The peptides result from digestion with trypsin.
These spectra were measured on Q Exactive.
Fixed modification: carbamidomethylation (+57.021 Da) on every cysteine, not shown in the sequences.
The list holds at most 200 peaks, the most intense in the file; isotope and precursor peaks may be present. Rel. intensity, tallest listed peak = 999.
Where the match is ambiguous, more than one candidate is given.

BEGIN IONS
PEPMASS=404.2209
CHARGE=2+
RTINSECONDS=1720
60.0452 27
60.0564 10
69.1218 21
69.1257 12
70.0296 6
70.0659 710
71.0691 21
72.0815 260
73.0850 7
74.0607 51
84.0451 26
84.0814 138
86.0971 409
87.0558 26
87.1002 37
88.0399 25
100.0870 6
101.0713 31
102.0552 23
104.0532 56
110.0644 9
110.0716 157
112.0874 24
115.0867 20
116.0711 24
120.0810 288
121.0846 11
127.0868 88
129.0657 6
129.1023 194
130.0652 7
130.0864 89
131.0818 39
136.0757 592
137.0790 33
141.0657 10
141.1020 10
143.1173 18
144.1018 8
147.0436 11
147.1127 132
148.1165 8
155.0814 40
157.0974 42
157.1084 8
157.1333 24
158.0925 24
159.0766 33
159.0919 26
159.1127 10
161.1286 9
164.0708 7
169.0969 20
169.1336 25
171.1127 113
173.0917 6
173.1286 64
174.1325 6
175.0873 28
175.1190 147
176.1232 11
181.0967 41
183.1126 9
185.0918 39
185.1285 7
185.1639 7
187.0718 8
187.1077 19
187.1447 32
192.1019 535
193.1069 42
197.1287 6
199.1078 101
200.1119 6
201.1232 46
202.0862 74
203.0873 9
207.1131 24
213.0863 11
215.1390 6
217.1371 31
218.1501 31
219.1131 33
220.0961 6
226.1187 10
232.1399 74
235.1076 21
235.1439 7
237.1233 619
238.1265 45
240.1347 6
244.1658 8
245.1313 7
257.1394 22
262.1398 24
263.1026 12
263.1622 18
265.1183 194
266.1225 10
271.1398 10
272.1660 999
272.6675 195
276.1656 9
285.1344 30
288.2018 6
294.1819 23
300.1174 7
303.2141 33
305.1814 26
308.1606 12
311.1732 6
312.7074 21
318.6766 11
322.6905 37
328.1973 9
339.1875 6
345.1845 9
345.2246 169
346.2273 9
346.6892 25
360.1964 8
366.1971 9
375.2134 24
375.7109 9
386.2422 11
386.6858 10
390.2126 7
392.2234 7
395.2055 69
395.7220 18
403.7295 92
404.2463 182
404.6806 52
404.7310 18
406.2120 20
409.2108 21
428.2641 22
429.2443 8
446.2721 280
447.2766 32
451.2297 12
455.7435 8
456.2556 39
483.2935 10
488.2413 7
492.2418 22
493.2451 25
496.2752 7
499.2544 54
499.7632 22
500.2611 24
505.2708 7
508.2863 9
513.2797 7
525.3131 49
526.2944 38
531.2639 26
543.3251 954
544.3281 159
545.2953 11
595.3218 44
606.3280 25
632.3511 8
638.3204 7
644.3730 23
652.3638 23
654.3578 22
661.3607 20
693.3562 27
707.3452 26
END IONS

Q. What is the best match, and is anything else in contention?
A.
1. YTPTIGR - 99%

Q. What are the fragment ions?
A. [(175.12, "y1"), (232.14, "y2"), (345.22, "y3"), (446.27, "y4"), (543.33, "y5"), (272.17, "y5²⁺"), (644.37, "y6"), (322.69, "y6²⁺"), (265.12, "b2"), (157.11, "y1-H2O"), (158.09, "y1-NH3"), (328.20, "y3-NH3"), (428.26, "y4-H2O"), (429.24, "y4-NH3"), (525.31, "y5-H2O"), (526.29, "y5-NH3"), (263.16, "y5-H2O²⁺"), (237.12, "a2"), (143.12, "int(IG-CO)"), (171.11, "int(IG)"), (181.10, "int(TP-H2O)"), (187.14, "int(TI-CO)"), (197.13, "int(TI-H2O)"), (199.11, "int(TP)"), (215.14, "int(TI)"), (70.07, "immonium P"), (74.06, "immonium T"), (86.10, "immonium L/I"), (112.09, "immonium R-NH3"), (136.08, "immonium Y"), (71.07, "immonium P isotope"), (87.10, "immonium L/I isotope"), (137.08, "immonium Y isotope"), (176.12, "y1 isotope"), (200.11, "int(TP) isotope"), (238.13, "a2 isotope"), (266.12, "b2 isotope"), (272.67, "y5²⁺ isotope"), (346.23, "y3 isotope"), (447.28, "y4 isotope"), (544.33, "y5 isotope")]

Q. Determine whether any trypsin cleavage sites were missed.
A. Missed sites: 0.

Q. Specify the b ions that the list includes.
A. b2.